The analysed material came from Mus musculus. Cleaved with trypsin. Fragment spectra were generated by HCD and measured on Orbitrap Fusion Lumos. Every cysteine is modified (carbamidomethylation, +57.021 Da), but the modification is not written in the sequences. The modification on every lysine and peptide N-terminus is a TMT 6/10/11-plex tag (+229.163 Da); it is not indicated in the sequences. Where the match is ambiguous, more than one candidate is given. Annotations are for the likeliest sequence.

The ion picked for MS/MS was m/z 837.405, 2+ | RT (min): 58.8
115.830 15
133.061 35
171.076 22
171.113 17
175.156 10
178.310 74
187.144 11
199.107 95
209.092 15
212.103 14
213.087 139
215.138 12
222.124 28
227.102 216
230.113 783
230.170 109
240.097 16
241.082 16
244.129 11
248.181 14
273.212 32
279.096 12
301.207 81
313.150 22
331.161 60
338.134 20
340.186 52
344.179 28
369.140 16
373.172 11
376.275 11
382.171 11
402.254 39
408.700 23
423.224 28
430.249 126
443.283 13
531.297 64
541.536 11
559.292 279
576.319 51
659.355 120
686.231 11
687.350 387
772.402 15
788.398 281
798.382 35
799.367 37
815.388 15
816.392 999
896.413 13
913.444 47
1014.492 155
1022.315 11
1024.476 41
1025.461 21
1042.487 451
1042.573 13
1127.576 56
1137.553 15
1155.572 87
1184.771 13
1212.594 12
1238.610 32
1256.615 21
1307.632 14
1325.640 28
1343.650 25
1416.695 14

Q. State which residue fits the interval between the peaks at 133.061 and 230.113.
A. Delta = 97.052; match: proline (P) (residue mass 97.053).

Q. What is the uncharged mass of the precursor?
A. 1672.795 Da, obtained as 2 × (m/z − 1.00728).

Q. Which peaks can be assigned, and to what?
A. y1 at 133.061 | int(TP-CO) at 171.113 | int(LT-CO) at 187.144 | int(TP) at 199.107 | int(EP-H2O) at 209.092 | y2-H2O at 212.103 | y2-NH3 at 213.087 | int(LT) at 215.138 | int(EP) at 227.102 | y2 at 230.113 | intact tag at 230.170 | a1 at 273.212 | b1 at 301.207 | y3-H2O at 313.150 | y3 at 331.161 | int(PEL) at 340.186 | int(ELT) at 344.179 | a2 at 402.254 | b2 at 430.249 | a3 at 531.297 | b3 at 559.292 | a4 at 659.355 | b4 at 687.350 | a5 at 788.398 | b5-H2O at 798.382 | b5-NH3 at 799.367 | b5 at 816.392 | b6-NH3 at 896.413 | b6 at 913.444 | a7 at 1014.492 | b7-H2O at 1024.476 | b7-NH3 at 1025.461 | b7 at 1042.487 | a8 at 1127.576 | b8-H2O at 1137.553 | b8 at 1155.572 | b9-H2O at 1238.610 | b9 at 1256.615 | b10-H2O at 1325.640 | b10 at 1343.650

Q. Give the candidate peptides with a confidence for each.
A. AEEQEPELTSTPN
How sure: 0.99
Close rivals: none